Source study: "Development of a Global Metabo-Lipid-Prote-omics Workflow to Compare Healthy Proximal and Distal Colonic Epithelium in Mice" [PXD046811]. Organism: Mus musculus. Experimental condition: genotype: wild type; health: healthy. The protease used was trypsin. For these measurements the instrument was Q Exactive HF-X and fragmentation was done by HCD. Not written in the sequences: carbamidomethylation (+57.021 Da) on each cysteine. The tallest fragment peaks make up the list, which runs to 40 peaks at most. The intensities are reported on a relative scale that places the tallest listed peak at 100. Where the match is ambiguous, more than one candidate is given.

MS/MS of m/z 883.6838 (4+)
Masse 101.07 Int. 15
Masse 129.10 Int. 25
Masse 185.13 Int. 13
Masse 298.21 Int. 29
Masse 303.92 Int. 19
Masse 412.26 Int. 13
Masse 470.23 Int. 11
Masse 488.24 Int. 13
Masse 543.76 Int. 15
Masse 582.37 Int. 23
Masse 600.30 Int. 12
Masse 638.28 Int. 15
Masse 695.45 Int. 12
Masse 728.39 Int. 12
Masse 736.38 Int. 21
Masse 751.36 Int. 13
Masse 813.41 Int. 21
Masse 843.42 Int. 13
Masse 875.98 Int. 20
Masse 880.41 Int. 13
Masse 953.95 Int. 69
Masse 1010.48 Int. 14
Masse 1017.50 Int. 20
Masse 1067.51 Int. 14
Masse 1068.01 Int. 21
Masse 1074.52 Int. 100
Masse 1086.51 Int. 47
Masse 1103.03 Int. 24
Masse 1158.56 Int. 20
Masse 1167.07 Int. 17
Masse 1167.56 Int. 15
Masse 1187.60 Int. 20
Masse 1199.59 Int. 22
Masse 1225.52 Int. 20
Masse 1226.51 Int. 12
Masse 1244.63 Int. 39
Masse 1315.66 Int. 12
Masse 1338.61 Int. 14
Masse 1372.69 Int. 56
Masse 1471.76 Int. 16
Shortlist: {"KAGTQELDDQIQANLPDEKVLSEEEIDDNFK": 0.90}
Elemental formula: C150H239N39O59; Precursor error: +4.5 ppm; Share of listed intensity explained: 48%; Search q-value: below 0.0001; From protein: Calpain-1 catalytic subunit (Capn1, O35350); Location: 517-547; Organism: Mus musculus; Observed mass: 3530.706 Da
Marked peaks: [(101.07, "Imm-Q"), (129.10, "y1-H2O"), (470.23, "internal PDEK"), (543.76, "b10(2+)"), (600.30, "b11(2+)"), (638.28, "y5"), (728.39, "b7"), (751.36, "y6"), (813.41, "b15(2+)"), (843.42, "b8"), (880.41, "y7"), (953.95, "y16(2+)"), (1067.51, "y18(2+)"), (1068.01, "y18(2+)+i"), (1086.51, "b10"), (1103.03, "y19(2+)"), (1158.56, "y20-NH3(2+)"), (1167.07, "y20(2+)"), (1199.59, "b11"), (1225.52, "y10"), (1338.61, "y11")]